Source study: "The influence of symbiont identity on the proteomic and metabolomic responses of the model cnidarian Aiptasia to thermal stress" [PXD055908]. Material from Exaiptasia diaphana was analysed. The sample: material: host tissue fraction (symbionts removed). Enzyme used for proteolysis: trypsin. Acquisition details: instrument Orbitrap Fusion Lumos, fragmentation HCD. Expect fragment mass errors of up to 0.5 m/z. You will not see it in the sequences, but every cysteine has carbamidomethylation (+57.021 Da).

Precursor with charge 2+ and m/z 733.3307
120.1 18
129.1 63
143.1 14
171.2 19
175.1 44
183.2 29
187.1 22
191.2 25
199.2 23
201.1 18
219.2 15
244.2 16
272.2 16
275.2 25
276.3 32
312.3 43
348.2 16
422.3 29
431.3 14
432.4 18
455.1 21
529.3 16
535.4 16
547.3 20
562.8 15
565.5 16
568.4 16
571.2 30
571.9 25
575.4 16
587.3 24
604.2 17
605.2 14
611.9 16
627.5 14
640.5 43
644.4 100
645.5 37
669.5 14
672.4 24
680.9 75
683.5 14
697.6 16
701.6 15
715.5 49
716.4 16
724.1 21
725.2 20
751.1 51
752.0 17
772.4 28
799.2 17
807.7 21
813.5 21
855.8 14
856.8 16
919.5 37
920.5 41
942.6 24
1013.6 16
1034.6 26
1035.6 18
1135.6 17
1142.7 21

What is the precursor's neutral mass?
Result 1464.647 Da; calc: (m/z − 1.00728) × 2.

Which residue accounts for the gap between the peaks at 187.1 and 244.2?
A gap of 57.1 fits glycine (G), residue mass 57.0.

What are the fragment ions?
644.4 y5
175.1 y1
640.5 y11^2
919.5 y7
645.5 y5 13C
772.4 y6
1034.6 y8
187.1 b2
547.3 b6 or y4
120.1 imm(F)
432.4 b5
1035.6 y8 13C
1135.6 y9
244.2 b3
611.9 y10^2
272.2 y2-H2O
529.3 b6-H2O
568.4 y9^2

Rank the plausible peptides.
1. ADGSTDFQPEKDR (prob. 0.99)

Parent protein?
GST C-terminal domain-containing protein (A0A913Y6X6), residues 305 to 317; number of other genes with the same peptide: 1.